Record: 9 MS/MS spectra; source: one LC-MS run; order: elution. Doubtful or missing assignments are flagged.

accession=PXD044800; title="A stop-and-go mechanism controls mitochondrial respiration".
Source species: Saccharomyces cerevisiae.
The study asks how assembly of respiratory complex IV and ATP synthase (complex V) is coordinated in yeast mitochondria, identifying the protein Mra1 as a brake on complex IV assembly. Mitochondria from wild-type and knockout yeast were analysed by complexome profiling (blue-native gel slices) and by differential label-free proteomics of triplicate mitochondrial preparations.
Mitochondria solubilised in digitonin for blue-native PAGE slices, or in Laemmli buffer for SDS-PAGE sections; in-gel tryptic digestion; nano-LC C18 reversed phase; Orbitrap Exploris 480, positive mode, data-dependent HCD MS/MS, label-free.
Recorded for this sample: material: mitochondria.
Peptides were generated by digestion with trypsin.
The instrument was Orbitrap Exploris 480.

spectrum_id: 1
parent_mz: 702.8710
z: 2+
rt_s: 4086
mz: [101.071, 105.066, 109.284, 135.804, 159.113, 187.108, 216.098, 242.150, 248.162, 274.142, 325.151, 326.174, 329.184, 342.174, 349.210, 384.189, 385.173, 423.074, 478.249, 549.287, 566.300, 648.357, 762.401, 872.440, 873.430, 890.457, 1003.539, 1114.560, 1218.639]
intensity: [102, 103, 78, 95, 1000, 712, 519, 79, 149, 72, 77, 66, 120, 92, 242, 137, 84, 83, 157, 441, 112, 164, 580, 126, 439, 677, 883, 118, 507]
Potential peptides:
#1 SVSQLQNVAETTK, 0.99
PTMs: none; Error: +1.3 ppm; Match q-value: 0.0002; Species: Saccharomyces cerevisiae; Residues whose order the peaks leave open: S1-V2, T12-K13
Interpreted peaks:
mz,ion
248.162,y2
349.210,y3
478.249,y4
549.287,y5
648.357,y6
762.401,y7
890.457,y8
1003.539,y9
566.300,y10(2+)
1218.639,y11
187.108,b2
274.142,b3
872.440,y8-H2O
873.430,y8-NH3
1114.560,y10-NH3
384.189,b4-H2O
385.173,b4-NH3
159.113,a2
216.098,internal-SQ
242.150,internal-QL
329.184,internal-SQL
101.071,Imm-Q

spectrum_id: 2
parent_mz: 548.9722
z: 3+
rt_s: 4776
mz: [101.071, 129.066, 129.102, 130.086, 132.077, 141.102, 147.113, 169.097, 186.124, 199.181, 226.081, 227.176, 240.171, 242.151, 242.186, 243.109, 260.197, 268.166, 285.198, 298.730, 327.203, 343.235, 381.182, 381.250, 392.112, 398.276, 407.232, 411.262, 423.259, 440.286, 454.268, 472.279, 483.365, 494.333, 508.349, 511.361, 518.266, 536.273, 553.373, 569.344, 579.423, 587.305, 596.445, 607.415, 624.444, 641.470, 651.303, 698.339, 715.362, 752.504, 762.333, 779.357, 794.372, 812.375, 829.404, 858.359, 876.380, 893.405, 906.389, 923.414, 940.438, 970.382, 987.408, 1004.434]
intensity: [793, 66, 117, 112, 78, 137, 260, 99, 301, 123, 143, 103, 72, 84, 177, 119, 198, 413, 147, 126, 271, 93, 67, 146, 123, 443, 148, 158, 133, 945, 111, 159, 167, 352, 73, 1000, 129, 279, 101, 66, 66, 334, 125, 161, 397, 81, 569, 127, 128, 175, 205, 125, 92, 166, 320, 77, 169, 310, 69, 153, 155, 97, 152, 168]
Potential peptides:
#1 VK[+57.0215]LLIQNQDEM[+15.9949]LK, 0.30
#2 [+57.0215]-VKLLIQNQDEM[+15.9949]LK, 0.20
#3 [+57.0215]-VKILIQNQDEM[+15.9949]IK, 0.20
Interpreted peaks, taking the likeliest candidate:
mz,ion
147.113,y1
260.197,y2
407.232,y3
536.273,y4
651.303,y5
779.357,y6
893.405,y7
398.276,b3
511.361,b4
624.444,b5
752.504,b6
129.102,y1-H2O
130.086,y1-NH3
242.186,y2-H2O
343.235,y3-CH4SO
472.279,y4-CH4SO
518.266,y4-H2O
587.305,y5-CH4SO
715.362,y6-CH4SO
762.333,y6-NH3
381.182,y6-H2O(2+)
829.404,y7-CH4SO
876.380,y7-NH3
1004.434,y8-NH3
268.166,b2-NH3
381.250,b3-NH3
494.333,b4-NH3
607.415,b5-NH3
483.365,a4
199.181,internal-LL-CO
227.176,internal-LL
242.151,internal-IQ
243.109,internal-QN
392.112,internal-DEM[+15.9949]
101.071,Imm-Q

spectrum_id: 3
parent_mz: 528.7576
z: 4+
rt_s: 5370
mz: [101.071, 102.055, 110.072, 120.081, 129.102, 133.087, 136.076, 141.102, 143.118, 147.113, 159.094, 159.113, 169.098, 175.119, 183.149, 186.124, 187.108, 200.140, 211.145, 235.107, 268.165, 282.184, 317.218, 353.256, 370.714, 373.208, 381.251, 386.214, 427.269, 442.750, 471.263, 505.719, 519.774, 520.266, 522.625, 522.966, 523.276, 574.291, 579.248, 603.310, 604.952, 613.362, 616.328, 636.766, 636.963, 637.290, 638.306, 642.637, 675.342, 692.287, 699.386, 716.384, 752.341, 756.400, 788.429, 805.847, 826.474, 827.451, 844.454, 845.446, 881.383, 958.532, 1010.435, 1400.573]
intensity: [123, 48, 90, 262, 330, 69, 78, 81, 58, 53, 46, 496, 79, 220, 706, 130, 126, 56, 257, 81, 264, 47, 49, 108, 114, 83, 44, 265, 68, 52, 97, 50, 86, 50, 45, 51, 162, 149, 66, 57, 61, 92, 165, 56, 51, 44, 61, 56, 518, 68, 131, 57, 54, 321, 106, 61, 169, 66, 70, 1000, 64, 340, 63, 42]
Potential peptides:
#1 SVLK[+57.0215]QVQDFEENDHPNR, 0.70
Interpreted peaks:
mz,ion
175.119,y1
386.214,y3
523.276,y4
638.306,y5
752.341,y6
881.383,y7
1010.435,y8
505.719,y8(2+)
579.248,y9(2+)
636.766,y10(2+)
1400.573,y11
604.952,y14(3+)
642.637,y15(3+)
187.108,b2
613.362,b5
616.328,b10(2+)
692.287,y11-NH3(2+)
805.847,y13-NH3(2+)
169.098,b2-H2O
282.184,b3-H2O
159.113,a2
427.269,internal-LK[+57.0215]Q
101.071,Imm-Q
102.055,Imm-E
110.072,Imm-H
120.081,Imm-F

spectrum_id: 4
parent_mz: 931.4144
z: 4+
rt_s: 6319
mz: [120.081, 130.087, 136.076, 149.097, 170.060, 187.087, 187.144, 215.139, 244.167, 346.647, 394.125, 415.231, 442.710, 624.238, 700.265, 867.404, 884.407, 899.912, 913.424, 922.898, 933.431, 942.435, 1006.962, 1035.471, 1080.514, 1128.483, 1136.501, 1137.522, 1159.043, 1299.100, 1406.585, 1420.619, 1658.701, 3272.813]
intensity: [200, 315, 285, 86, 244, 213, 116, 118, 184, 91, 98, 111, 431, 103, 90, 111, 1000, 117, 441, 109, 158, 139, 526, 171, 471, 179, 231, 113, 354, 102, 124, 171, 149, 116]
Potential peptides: none found

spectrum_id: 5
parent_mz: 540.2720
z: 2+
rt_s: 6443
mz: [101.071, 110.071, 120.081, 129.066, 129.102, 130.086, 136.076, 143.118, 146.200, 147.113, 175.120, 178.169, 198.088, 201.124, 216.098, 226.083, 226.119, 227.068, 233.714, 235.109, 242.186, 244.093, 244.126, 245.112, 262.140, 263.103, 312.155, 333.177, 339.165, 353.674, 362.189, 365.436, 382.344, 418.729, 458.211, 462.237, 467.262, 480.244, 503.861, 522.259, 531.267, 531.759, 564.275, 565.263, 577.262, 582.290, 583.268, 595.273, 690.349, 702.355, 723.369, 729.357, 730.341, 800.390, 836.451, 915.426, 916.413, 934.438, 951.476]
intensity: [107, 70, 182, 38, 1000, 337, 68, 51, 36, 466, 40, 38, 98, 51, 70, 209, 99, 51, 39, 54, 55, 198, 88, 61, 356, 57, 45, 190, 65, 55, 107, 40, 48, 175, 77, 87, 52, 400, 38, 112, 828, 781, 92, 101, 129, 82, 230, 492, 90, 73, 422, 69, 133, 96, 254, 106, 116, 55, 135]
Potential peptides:
#1 QDIKDFADK, 0.99
PTMs: none; Error: -0.0 ppm; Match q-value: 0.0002; Species: Saccharomyces cerevisiae; Residues whose order the peaks leave open: none
Interpreted peaks:
mz,ion
147.113,y1
262.140,y2
333.177,y3
480.244,y4
595.273,y5
723.369,y6
362.189,y6(2+)
836.451,y7
418.729,y7(2+)
951.476,y8
244.093,b2
129.102,y1-H2O
130.086,y1-NH3
245.112,y2-NH3
462.237,y4-H2O
577.262,y5-H2O
353.674,y6-NH3(2+)
226.083,b2-H2O
227.068,b2-NH3
339.165,b3-H2O
467.262,b4-H2O
582.290,b5-H2O
583.268,b5-NH3
729.357,b6-H2O
730.341,b6-NH3
800.390,b7-H2O
915.426,b8-H2O
916.413,b8-NH3
458.211,b8-H2O(2+)
101.071,a1
216.098,a2
531.267,prec-H2O(2+)
531.759,prec-NH3(2+)
235.109,internal-DF-CO
242.186,internal-IK
263.103,internal-DF
120.081,Imm-F

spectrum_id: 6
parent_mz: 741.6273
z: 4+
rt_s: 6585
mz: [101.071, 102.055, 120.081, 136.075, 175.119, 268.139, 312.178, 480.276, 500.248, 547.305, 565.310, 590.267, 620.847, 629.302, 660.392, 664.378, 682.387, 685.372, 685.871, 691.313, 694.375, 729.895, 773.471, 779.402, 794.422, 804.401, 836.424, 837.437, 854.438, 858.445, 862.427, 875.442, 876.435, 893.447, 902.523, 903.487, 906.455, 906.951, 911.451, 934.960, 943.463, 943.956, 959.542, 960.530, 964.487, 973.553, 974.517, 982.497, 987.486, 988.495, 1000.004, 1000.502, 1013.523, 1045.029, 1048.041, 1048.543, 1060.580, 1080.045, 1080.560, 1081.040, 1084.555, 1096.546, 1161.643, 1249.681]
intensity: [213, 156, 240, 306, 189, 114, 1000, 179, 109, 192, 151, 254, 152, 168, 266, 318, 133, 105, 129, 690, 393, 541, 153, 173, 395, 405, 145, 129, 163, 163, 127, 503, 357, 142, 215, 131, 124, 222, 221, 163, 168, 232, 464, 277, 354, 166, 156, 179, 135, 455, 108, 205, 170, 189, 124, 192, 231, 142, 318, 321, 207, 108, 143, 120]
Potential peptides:
#1 ERPVTVN[+0.9840]GQIVSRPM[+15.9949]MYLALTYDHR, 0.95
PTMs: deamidation on N7 and oxidation on M15; Error: +0.3 ppm; Species: Saccharomyces cerevisiae; Residues whose order the peaks leave open: E1-R2, P3-V6, N7-G8, V11-M16, Y22-D23
Interpreted peaks:
mz,ion
175.119,y1
312.178,y2
590.267,y4
691.313,y5
804.401,y6
875.442,y7
934.960,y15(2+)
893.447,y23(3+)
682.387,b6
854.438,b8
982.497,b9
906.951,b16(2+)
988.495,b17(2+)
1045.029,b18(2+)
1080.560,b19(2+)
876.435,y14-H2O(2+)
268.139,b2-H2O
565.310,b5-H2O
664.378,b6-H2O
779.402,b7-H2O
836.424,b8-H2O
964.487,b9-H2O
102.055,a1
101.071,Imm-Q
136.075,Imm-Y

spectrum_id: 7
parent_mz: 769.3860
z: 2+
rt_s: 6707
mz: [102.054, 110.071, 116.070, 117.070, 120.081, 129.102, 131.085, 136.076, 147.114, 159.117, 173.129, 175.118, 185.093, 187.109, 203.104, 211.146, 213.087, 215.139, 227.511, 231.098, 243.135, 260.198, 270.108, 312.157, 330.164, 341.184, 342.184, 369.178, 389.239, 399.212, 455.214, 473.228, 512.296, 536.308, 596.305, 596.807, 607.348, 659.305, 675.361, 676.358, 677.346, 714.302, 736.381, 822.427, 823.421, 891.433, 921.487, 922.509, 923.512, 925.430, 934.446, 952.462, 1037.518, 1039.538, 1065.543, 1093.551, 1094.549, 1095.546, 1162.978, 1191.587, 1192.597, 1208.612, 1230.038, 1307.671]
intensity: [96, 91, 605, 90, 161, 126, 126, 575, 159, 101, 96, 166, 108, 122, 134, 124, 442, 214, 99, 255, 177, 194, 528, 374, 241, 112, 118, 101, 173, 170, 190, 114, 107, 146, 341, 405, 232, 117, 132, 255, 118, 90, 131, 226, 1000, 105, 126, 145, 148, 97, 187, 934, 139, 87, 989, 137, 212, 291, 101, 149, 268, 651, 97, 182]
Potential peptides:
#1 ETVE[+14.0157]LESEAFELK, 0.90
PTMs: methylation on E4; Error: +1.0 ppm; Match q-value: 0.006; Species: Saccharomyces cerevisiae; Residues whose order the peaks leave open: E1-T2
Interpreted peaks:
mz,ion
147.114,y1
260.198,y2
389.239,y3
536.308,y4
607.348,y5
736.381,y6
823.421,y7
952.462,y8
1065.543,y9
1208.612,y10
1307.671,y11
231.098,b2
330.164,b3
473.228,b4
129.102,y1-H2O
934.446,y8-H2O
1191.587,y10-NH3
213.087,b2-H2O
312.157,b3-H2O
455.214,b4-H2O
102.054,a1
203.104,a2
215.139,internal-VE[+14.0157]-CO
243.135,internal-VE[+14.0157]
120.081,Imm-F

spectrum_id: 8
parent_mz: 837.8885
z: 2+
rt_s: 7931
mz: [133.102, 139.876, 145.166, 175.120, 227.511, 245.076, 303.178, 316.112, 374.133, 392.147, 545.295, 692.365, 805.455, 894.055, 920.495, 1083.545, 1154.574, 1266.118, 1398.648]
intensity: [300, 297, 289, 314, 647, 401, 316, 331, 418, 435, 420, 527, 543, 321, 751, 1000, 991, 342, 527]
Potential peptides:
#1 EFDEAYDLFE[+14.0157]VQR, 0.85
PTMs: methylation on E10; Error: +3.1 ppm; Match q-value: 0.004; Species: Saccharomyces cerevisiae; Residues whose order the peaks leave open: E1-F2, E10-V11
Interpreted peaks:
mz,ion
175.120,y1
303.178,y2
545.295,y4
692.365,y5
805.455,y6
920.495,y7
1083.545,y8
1154.574,y9
1398.648,y11
392.147,b3
374.133,b3-H2O
245.076,internal-DE
316.112,internal-DEA

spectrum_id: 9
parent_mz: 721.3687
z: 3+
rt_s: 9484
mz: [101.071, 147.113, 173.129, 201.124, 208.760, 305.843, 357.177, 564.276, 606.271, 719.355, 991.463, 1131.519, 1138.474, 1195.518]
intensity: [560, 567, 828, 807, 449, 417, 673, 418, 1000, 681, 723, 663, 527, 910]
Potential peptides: unknown